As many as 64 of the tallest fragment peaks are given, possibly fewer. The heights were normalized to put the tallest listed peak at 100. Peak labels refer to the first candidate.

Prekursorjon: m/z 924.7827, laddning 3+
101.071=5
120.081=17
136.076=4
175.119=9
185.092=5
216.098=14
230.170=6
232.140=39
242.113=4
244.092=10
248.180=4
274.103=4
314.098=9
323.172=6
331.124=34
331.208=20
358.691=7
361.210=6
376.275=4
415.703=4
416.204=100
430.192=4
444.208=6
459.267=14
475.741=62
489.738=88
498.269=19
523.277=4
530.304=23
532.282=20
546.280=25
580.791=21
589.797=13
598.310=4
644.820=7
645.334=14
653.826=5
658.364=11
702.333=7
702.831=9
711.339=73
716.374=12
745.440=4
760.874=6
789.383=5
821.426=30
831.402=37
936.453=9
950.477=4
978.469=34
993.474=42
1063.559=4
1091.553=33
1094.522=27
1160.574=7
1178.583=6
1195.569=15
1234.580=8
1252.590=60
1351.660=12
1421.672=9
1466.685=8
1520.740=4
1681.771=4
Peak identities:
* 416.204 = b5++
* 489.738 = b6++
* 711.339 = b10++
* 1252.590 = y12
* 993.474 = y9
* 232.140 = y2
* 831.402 = b5
* 331.124 = int SQD
* 978.469 = b6
* 1091.553 = b7
* 821.426 = y7
* 1094.522 = y10
* 546.280 = b7++
* 530.304 = y5
* 580.791 = b8-H2O++
* 331.208 = y3
* 498.269 = b2
* 120.081 = F immonium
* 1195.569 = y11
* 216.098 = int SQ
* 645.334 = b3
* 459.267 = y4
* 589.797 = b8++
* 1351.660 = y13
* 716.374 = b4
* 658.364 = y6
* 244.092 = int QD
* 175.119 = y1
* 936.453 = y8
* 1421.672 = b10
* 702.831 = b10-NH3++
* 1466.685 = y14
* 1234.580 = y12-H2O
* 358.691 = b4++
* 702.333 = b10-H2O++
* 1160.574 = b8-H2O
* 644.820 = b9-H2O++
* 1178.583 = b8
* 760.874 = b11++
* 323.172 = b3++
* 361.210 = b1
* 444.208 = int ISQD
* 230.170 = whole tag
* 653.826 = b9++
* 101.071 = Q immonium
* 789.383 = b12++
* 1063.559 = a7
* 430.192 = int SQDV
* 950.477 = a6
* 1520.740 = b11
* 1681.771 = y16
* 136.076 = Y immonium
* 274.103 = int TGD
Interpretation: [TMT6plex]-MHFADFISQDVGTTGDYQAQVGR
Conf.: very strong, 99%
Other candidates: n/a
Modified residues: a TMT 6/10/11-plex tag on the N-terminus; Molecular formula: C118[13C]4H183N32[15N]O39S; Theoretical neutral mass: 2771.3176 Da; Intensity explained: 89%; Cleavages seen: 22 of 22; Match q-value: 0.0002; Taxon: Oceanidesulfovibrio marinus; Neutral mass: 2771.326 Da

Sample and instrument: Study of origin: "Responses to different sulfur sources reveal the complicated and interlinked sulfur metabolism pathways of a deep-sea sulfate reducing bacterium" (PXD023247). Organism(s): Oceanidesulfovibrio marinus. Recorded for this sample: run type: fraction series; strain: CS1; material: cells. The digestion used trypsin. Tandem mass spectra were obtained on Q Exactive Plus by means of HCD fragmentation.